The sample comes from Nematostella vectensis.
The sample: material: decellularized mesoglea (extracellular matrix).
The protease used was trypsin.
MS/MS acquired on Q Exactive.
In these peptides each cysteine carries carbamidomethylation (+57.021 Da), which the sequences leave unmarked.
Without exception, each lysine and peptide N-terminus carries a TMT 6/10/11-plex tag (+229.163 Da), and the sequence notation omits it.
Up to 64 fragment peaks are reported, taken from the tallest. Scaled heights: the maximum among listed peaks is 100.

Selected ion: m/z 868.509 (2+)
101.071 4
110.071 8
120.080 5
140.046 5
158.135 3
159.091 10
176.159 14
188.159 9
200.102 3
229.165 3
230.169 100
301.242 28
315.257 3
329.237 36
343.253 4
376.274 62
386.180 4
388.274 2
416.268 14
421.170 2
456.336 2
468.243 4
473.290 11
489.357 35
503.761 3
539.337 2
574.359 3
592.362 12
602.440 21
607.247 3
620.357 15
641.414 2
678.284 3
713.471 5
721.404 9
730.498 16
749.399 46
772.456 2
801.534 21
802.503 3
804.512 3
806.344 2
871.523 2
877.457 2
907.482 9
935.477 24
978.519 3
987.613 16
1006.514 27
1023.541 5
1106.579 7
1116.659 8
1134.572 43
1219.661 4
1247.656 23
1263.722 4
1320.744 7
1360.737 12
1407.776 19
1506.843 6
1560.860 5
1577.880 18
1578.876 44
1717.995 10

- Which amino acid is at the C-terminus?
  Lysine [K].

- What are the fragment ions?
  imm Q 101.071 | imm F 120.080 | imm W 159.091 | int AQ 200.102 | whole tag 230.169 | a1 301.242 | b1 329.237 | y1 376.274 | int WAQ 386.180 | a2 388.274 | b2 416.268 | int SGFE 421.170 | b3 473.290 | y2 489.357 | a4 592.362 | y3 602.440 | b4 620.357 | y4-NH3 713.471 | a5 721.404 | y4 730.498 | b5 749.399 | y5 801.534 | a6 907.482 | b6 935.477 | a7 978.519 | y6 987.613 | b7 1006.514 | a8 1106.579 | y7 1116.659 | b8 1134.572 | a9 1219.661 | b9 1247.656 | y8 1263.722 | y9 1320.744 | b10 1360.737 | y10 1407.776

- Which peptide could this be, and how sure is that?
  VSGFEWAQIIK (prob. 0.99)

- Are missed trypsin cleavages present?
  No.

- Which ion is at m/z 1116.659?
  m/z 1116.659 is labelled y7, which refers to the last 7 residues (EWAQIIK), charge 1+.

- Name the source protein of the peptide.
  FERM domain-containing protein (NEMVEDRAFT_v1g126053, A7SPH7), residues 235 to 245.

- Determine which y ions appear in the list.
  y1, y2, y3, y4, y5, y6, y7, y8, y9 and y10.